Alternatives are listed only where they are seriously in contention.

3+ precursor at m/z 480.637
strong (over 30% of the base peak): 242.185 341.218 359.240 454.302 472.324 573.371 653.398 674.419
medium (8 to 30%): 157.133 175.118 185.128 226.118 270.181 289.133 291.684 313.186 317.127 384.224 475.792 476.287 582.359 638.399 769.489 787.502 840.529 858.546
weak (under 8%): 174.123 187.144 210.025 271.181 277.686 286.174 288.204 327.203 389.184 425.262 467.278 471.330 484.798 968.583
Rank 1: [Carbamidomethyl]-IVAIQALTTIAIR (prob. 75%)
Identified fragments:
ion	m/z
internal AI-CO	157.133
y1	175.118
internal AI	185.128
a2	242.185
b2	270.181
internal ALT	286.174
y2	288.204
internal AIQ	313.186
b3	341.218
y3	359.240
internal AIQA	384.224
b4	454.302
y4	472.324
y9-H2O²⁺	484.798
y5	573.371
b5	582.359
b6	653.398
y6	674.419
y7-H2O	769.489
y7	787.502
y8-H2O	840.529
y8	858.546
b9	968.583

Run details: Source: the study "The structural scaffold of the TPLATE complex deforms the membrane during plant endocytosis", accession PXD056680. Source species: Arabidopsis thaliana. For digestion, trypsin was used.